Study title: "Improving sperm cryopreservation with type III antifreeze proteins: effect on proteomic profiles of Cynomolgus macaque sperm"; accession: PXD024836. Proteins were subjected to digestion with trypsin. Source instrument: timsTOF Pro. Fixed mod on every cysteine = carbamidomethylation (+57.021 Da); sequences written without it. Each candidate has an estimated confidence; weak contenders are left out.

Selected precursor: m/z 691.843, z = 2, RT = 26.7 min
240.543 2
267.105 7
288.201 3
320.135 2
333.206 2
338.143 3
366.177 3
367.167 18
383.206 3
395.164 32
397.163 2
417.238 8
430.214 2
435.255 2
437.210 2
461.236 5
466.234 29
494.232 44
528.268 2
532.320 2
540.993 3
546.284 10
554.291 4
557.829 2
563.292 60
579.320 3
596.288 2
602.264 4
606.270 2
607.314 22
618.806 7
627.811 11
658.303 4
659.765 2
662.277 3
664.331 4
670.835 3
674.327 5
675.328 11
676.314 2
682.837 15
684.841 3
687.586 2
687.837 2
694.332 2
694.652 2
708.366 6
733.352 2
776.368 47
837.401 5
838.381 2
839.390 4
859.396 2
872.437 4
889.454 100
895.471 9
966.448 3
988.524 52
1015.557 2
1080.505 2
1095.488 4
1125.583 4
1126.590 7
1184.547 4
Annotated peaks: [(288.201, "y2"), (417.238, "y3"), (546.284, "y4"), (675.328, "y5"), (776.368, "y6"), (889.454, "y7"), (988.524, "y8"), (1125.583, "y9"), (563.292, "y9(2+)"), (627.811, "y10(2+)"), (395.164, "b4"), (494.232, "b5"), (607.314, "b6"), (708.366, "b7"), (837.401, "b8"), (966.448, "b9"), (1095.488, "b10"), (528.268, "y4-H2O"), (658.303, "y5-NH3"), (872.437, "y7-NH3"), (554.291, "y9-H2O(2+)"), (618.806, "y10-H2O(2+)"), (367.167, "a4"), (466.234, "a5"), (579.320, "a6"), (682.837, "precursor-H2O(2+)"), (267.105, "internal EH"), (320.135, "internal AEH-H2O"), (338.143, "internal AEH"), (366.177, "internal EHV"), (437.210, "internal AEHV")]
Best candidate: GAEHVITEEELR - 99%
Modified residues: none
Explained intensity: 84%
Bond coverage: 9 of 11
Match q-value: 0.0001
Precursor neutral mass: 1381.671 Da
Specificity: one end was not made by the enzyme
Order not fixed by the main ion series: G1-A2, L11-R12